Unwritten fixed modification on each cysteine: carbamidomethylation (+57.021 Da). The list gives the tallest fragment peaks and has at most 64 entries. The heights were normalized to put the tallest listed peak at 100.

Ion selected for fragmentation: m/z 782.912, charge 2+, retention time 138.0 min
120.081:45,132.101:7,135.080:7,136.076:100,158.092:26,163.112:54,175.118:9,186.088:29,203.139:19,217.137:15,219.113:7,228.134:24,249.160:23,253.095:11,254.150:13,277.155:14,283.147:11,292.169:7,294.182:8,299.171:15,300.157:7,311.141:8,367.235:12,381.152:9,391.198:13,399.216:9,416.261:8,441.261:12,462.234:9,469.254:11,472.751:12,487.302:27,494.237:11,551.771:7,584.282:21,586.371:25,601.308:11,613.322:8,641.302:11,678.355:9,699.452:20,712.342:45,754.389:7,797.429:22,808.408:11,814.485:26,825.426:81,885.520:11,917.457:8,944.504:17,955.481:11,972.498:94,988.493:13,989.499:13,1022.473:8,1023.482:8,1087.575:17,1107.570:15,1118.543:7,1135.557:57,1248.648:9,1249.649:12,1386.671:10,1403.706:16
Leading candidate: FALHDQLFYLNAL
Estimated confidence: high, 99%
Formula: C76H109N17O19 | Calculated mass: 1563.8086 Da | Protein match: Prenylcysteine oxidase 1-like (PCYOX1L, Q8NBM8) | Organism: Homo sapiens | Observed mass: 1563.809 Da | Residues whose order the peaks leave open: F1-A2, L3-H4
Ion assignments: 120.081 -> imm(F), 132.101 -> y1, 136.076 -> imm(Y), 158.092 -> internal-NA-CO, 186.088 -> internal-NA, 203.139 -> y2, 219.113 -> b2, 228.134 -> internal-LN, 249.160 -> internal-YL-CO, 253.095 -> internal-HD, 277.155 -> internal-YL, 283.147 -> internal-FY-CO, 299.171 -> y3-H2O, 300.157 -> y3-NH3, 311.141 -> internal-FY, 381.152 -> internal-HDQ, 391.198 -> internal-YLN, 441.261 -> a4, 462.234 -> internal-YLNA, 469.254 -> b4, 494.237 -> internal-LHDQ, 584.282 -> b5, 712.342 -> b6, 797.429 -> a7, 825.426 -> b7, 944.504 -> a8, 972.498 -> b8, 1107.570 -> a9, 1135.557 -> b9, 1248.648 -> b10, 1249.649 -> b10 13C

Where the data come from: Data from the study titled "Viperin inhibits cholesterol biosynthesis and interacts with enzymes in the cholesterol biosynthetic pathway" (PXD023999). Sample from Homo sapiens. Sample details: strain: HEK293T; material: cells; genotype: 3x-FLAG-viperin overexpression; treatment: anti-FLAG pull-down; extract: anti-FLAG immunoprecipitation. The proteins had been digested by trypsin. Which instrument and fragmentation? Orbitrap Fusion and HCD.